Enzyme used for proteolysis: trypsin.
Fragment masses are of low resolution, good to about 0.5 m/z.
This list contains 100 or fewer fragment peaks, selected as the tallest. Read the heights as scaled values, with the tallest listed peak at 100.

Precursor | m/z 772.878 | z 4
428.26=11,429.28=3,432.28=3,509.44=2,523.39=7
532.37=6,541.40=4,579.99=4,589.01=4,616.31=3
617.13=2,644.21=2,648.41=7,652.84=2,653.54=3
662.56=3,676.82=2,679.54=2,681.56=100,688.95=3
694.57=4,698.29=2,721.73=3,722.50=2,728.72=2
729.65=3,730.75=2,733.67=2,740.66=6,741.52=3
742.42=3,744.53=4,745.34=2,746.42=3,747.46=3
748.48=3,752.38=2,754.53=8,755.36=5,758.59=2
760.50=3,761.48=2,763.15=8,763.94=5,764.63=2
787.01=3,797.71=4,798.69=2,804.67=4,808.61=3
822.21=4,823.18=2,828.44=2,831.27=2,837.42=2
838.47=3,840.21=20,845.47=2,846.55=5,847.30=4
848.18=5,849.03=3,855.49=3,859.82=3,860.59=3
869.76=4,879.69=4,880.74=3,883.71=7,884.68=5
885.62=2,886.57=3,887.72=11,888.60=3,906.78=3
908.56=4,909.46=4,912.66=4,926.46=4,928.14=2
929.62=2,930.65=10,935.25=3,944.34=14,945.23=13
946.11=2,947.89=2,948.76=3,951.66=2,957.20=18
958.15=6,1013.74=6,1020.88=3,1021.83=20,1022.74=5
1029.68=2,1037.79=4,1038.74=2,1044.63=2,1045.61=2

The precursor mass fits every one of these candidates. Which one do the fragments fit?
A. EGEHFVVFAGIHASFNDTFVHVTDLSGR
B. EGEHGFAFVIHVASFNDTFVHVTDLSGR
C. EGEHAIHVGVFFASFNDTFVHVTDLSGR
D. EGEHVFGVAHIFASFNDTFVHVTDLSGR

Answer: D, EGEHVFGVAHIFASFNDTFVHVTDLSGR. The matched b and y ions number 22 for A, 19 for B, 21 for C and 27 for D.

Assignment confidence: very strong, 99%
What each peak is: 432.28 y(4) | 648.41 y(6) | 747.46 y(7) | 957.20 y(17)²⁺ | 855.49 b(8) | 428.26 b(8)²⁺ | 926.46 b(9)